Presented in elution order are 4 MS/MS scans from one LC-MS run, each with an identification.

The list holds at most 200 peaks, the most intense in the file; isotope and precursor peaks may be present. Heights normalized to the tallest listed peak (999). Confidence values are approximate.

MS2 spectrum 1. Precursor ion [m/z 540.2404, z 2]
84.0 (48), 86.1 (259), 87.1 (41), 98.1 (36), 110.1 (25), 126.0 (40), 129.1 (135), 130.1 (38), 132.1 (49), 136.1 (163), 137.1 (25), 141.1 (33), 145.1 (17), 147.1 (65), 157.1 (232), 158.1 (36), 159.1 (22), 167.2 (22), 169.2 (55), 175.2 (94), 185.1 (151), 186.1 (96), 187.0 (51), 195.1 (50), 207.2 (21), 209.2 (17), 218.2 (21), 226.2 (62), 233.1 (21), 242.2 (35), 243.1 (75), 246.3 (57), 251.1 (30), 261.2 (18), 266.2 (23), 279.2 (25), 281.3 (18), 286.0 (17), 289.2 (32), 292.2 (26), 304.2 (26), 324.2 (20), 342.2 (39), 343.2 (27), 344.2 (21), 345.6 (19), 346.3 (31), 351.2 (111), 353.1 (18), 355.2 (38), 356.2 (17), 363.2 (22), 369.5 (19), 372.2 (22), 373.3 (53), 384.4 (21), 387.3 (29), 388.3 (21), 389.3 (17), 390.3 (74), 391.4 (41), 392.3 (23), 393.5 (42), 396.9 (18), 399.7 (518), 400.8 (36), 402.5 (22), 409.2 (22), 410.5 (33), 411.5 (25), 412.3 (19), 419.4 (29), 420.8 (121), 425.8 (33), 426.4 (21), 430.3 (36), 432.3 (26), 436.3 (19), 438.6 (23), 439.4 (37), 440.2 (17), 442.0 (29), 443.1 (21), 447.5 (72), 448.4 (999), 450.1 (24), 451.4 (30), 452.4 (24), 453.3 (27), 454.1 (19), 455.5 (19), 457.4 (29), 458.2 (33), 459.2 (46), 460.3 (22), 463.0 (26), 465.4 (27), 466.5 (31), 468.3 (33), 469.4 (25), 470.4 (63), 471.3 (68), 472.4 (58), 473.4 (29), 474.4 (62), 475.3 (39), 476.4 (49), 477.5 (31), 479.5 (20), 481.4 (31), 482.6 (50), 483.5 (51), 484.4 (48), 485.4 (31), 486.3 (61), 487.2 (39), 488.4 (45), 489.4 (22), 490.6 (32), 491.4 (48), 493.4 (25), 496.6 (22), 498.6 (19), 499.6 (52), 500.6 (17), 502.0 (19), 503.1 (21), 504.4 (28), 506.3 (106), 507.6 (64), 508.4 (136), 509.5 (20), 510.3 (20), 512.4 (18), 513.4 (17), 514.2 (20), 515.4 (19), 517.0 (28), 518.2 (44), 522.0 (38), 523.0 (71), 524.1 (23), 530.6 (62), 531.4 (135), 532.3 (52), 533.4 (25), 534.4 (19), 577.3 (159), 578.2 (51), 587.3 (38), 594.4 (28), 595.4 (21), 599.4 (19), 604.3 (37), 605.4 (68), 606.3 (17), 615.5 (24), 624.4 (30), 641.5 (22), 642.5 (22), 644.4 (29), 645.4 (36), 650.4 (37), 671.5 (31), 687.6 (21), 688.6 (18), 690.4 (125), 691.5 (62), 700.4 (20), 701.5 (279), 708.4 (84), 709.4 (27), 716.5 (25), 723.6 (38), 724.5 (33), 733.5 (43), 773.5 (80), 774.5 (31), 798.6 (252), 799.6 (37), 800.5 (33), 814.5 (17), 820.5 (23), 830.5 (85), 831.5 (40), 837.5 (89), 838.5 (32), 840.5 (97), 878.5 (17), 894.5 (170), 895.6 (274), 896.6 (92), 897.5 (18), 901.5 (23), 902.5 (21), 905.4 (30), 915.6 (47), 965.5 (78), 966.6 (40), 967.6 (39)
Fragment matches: 86.1 imm(L/I), 157.1 y_1-H2O, 175.2 y_1, 226.2 b_2-NH3, 372.2 b_3-H2O, 390.3 b_3, 486.3 b_4-NH3, 506.3 y_4, 531.4 p-H2O 2+, 577.3 y_5, 578.2 y_5 isotope, 690.4 y_6, 691.5 y_6 isotope, 837.5 y_7, 838.5 y_7 isotope, 905.4 b_8, 965.5 y_8, 966.6 y_8 isotope
First choice: NQM(+15.99)LAGC(+57.02)NR
Chance of being right: 0.99
Mods: oxidation on M3 and carbamidomethylation on C7
Protein match: Heat shock protein HSP60 (HSP60, A0A125YNH2)
Position in protein: 36-44

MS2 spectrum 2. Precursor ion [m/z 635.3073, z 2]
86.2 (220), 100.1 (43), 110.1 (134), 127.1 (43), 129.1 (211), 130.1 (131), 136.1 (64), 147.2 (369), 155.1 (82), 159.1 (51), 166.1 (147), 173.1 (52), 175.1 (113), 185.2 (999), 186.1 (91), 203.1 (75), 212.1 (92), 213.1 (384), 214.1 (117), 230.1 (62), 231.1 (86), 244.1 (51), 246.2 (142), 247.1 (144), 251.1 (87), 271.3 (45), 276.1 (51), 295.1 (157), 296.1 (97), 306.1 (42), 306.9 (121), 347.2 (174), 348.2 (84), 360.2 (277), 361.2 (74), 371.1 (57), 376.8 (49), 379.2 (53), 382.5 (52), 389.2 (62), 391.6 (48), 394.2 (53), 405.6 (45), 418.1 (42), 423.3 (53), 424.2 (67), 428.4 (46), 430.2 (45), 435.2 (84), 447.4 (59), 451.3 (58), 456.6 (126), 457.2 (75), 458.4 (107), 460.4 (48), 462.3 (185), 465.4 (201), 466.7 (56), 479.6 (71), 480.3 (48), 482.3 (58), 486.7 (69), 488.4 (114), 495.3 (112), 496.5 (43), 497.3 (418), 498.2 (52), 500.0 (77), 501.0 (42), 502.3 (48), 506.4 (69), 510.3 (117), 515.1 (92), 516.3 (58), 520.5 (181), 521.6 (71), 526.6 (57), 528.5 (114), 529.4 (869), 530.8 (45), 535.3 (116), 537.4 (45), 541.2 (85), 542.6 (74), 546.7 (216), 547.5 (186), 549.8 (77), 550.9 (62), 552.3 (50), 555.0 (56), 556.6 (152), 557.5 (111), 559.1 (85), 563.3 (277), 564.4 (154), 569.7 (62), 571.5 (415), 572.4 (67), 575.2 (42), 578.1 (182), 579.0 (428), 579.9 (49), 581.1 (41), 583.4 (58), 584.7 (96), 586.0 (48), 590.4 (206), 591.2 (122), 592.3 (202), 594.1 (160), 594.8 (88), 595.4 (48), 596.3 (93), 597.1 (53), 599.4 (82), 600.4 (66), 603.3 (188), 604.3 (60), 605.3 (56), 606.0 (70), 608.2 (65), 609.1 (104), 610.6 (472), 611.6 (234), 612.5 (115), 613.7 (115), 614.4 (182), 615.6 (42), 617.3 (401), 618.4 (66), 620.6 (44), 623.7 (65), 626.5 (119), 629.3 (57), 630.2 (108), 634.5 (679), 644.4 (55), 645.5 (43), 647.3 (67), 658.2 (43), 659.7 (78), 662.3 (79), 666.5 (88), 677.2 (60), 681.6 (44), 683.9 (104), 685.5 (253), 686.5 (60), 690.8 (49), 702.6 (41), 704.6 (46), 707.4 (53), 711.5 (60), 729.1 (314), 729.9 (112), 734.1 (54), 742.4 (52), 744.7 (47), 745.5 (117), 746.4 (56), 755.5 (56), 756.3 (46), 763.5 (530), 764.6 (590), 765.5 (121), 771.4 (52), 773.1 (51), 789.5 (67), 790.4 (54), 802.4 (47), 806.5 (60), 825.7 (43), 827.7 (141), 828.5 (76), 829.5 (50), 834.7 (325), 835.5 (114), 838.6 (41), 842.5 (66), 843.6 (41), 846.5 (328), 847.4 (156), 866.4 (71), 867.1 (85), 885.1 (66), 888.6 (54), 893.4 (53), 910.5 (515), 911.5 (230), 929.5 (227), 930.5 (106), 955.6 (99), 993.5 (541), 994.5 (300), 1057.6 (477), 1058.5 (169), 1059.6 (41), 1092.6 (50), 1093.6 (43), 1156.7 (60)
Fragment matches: 147.2 y_1, 185.2 a_2, 213.1 b_2, 246.2 y_2, 347.2 y_3, 360.2 b_3, 361.2 b_3 isotope, 462.3 y_4, 529.4 y_9 2+, 563.3 y_5, 579.0 y_10 2+, 626.5 p-H2O 2+, 707.4 b_6, 745.5 y_7-H2O, 763.5 y_7, 910.5 y_8, 911.5 y_8 isotope, 1057.6 y_9, 1058.5 y_9 isotope, 1156.7 y_10
First choice: IVM(+15.99)M(+15.99)EATDTVK
Chance of being right: 0.99
Mods: oxidation on M3 and oxidation on M4
Protein match: Serine aminopeptidase S33 domain-containing protein (TGME49_286580, S8F5C0)
Position in protein: 784-794

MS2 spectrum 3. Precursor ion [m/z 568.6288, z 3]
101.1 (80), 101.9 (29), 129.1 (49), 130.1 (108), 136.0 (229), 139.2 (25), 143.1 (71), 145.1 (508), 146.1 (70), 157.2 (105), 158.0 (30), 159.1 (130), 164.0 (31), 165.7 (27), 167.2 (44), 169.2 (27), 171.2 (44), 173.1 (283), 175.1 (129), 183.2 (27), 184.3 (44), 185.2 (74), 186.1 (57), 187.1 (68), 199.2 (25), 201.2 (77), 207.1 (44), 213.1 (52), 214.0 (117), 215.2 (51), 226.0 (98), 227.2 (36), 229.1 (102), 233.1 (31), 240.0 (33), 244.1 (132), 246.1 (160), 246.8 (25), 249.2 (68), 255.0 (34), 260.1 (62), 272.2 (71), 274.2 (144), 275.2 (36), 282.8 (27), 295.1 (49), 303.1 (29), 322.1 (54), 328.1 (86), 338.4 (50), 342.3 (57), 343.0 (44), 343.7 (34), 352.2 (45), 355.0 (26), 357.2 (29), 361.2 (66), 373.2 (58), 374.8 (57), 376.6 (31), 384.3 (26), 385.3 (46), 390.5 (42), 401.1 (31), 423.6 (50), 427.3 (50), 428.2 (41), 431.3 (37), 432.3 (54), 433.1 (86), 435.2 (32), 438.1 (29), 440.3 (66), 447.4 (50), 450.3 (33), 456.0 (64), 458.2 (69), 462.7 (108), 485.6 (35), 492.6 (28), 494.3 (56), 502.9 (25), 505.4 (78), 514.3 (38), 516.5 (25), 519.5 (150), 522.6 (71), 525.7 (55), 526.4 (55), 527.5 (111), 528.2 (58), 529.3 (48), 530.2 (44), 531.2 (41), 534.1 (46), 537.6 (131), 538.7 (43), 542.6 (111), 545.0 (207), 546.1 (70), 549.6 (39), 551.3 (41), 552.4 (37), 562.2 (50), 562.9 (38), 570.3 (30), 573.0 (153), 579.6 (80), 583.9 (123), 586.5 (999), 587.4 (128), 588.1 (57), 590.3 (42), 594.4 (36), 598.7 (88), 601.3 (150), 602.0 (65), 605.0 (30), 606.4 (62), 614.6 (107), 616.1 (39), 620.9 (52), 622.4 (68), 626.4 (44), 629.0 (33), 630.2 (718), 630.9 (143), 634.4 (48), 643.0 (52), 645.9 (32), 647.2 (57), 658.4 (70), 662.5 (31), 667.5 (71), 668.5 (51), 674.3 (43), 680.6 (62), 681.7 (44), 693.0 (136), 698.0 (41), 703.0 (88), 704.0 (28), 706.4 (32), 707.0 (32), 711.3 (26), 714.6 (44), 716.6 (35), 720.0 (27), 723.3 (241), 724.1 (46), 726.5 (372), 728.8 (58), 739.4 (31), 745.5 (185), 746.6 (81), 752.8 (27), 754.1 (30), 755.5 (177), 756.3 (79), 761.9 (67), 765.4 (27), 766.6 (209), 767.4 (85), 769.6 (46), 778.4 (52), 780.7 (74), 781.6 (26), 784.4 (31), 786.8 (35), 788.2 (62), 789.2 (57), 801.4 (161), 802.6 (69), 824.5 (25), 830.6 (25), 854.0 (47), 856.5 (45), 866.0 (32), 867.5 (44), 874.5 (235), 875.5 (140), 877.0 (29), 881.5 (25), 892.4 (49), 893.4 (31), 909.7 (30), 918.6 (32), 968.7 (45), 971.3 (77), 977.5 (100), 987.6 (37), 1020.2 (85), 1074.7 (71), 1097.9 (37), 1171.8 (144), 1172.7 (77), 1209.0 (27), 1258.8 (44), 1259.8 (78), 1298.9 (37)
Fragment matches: 145.1 a_2, 157.2 y_1-H2O, 159.1 imm(W), 173.1 b_2, 175.1 y_1, 260.1 b_3, 431.3 y_3, 586.5 y_10 2+, 630.2 y_11 2+ or b_6, 658.4 y_5, 723.3 y_12 2+, 745.5 y_6, 746.6 y_6 isotope, 766.6 y_13 2+, 874.5 y_7, 875.5 y_7 isotope, 987.6 y_8, 1074.7 y_9, 1171.8 y_10, 1172.7 y_10 isotope, 1258.8 y_11
First choice: TASWSPSLESQVQKR
Chance of being right: 0.99
Mods: none
Protein match: Uncharacterized protein (TGME49_229640, S8F075)
Position in protein: 573-587

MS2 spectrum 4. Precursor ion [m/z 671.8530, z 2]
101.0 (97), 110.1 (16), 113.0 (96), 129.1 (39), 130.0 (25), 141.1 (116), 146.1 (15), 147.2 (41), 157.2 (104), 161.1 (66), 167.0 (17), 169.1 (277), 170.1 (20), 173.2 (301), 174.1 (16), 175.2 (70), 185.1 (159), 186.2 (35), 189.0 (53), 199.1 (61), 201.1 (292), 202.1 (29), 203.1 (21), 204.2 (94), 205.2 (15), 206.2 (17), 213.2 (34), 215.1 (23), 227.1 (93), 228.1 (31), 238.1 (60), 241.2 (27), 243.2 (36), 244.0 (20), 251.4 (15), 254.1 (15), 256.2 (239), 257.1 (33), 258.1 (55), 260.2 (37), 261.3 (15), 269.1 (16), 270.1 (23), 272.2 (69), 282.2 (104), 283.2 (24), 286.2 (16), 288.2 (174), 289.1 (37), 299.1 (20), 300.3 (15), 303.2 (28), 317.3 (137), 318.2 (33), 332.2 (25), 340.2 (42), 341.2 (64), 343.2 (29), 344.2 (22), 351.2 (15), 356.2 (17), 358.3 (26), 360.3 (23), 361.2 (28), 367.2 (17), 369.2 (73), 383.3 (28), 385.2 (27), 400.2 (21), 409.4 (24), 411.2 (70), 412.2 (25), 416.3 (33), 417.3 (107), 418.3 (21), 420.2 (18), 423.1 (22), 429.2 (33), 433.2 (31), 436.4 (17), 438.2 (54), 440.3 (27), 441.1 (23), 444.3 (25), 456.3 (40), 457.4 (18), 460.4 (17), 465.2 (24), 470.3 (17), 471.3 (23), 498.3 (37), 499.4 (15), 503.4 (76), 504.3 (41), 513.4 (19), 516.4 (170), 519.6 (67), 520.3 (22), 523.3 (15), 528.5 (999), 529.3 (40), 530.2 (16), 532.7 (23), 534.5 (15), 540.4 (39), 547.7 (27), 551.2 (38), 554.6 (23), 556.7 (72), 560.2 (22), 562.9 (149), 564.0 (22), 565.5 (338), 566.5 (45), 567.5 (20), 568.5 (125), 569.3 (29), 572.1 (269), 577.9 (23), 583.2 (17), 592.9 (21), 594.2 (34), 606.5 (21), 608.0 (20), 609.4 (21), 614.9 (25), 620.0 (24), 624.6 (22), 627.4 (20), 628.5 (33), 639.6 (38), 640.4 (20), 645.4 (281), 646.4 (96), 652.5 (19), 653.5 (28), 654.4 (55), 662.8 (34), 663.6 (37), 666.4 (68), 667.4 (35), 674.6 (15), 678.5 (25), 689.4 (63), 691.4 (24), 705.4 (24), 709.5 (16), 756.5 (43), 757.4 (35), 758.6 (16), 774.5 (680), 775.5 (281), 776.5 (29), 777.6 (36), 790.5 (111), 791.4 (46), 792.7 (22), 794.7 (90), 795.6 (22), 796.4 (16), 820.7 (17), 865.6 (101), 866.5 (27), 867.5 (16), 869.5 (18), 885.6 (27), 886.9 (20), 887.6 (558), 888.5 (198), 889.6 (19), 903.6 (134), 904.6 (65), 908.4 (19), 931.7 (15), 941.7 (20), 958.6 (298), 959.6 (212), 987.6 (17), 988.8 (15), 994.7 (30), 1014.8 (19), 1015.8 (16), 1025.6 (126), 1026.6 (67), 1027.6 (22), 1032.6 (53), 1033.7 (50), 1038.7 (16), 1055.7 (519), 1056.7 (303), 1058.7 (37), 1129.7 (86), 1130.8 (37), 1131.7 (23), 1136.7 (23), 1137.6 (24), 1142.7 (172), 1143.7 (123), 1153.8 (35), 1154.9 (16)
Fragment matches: 157.2 y_1-H2O, 173.2 a_2, 175.2 y_1, 201.1 b_2, 288.2 b_3, 303.2 y_2, 417.3 y_3, 418.3 y_3 isotope, 456.3 b_5, 498.3 y_4-H2O, 516.4 y_4, 528.5 y_9 2+, 562.9 y_10-H2O 2+, 572.1 y_10 2+, 645.4 y_5, 646.4 y_5 isotope, 774.5 y_6, 775.5 y_6 isotope, 887.6 y_7, 888.5 y_7 isotope, 958.6 y_8, 959.6 y_8 isotope, 1055.7 y_9, 1056.7 y_9 isotope, 1142.7 y_10, 1143.7 y_10 isotope
First choice: SLSPAIEEVNQR
Chance of being right: 0.99
Mods: none
Protein match: Transmembrane protein (TGRH88_055830, A0A7J6K0B1)
Position in protein: 59-70

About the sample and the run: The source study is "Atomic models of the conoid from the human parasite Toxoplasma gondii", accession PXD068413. Organism: Toxoplasma gondii. The proteins underwent trypsin digestion. The instrument was Orbitrap Eclipse. Low-resolution MS/MS; allow 0.5 m/z on fragment masses.